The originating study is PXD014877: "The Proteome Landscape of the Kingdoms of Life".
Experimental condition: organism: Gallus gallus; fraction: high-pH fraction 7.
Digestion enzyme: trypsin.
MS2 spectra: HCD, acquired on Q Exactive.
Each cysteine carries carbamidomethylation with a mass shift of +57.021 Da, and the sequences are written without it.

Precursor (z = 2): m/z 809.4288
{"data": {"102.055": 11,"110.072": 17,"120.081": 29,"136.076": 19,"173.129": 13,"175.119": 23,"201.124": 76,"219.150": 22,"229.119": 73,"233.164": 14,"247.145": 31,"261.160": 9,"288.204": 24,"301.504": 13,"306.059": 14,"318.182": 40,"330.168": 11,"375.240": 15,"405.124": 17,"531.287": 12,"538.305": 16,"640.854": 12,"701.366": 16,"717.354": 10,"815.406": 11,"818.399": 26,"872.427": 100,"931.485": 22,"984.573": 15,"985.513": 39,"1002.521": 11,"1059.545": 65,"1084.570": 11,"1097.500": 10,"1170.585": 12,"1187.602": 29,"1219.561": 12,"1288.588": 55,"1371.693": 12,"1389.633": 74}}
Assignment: FVALQGALTADQDIR
Certainty: 0.90
Explained intensity: 34% | Bonds covered: 11 of 14 | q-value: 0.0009 | Source protein: Translin (TSN, P79769) | Taxon: Gallus gallus | Precursor neutral mass: 1616.843 Da | Stretches of unproven order: F1-V2, A10-D11, Q12-D13
Identified fragments: y10 (1059.545); b3 (318.182); b2 (247.145); y11 (1187.602); imm. F (120.081); y7 (818.399); y2 (288.204); y1 (175.119); y8 (931.485); a2 (219.150); y4 (531.287); y11-NH3 (1170.585); y9 (1002.521); y6 (717.354)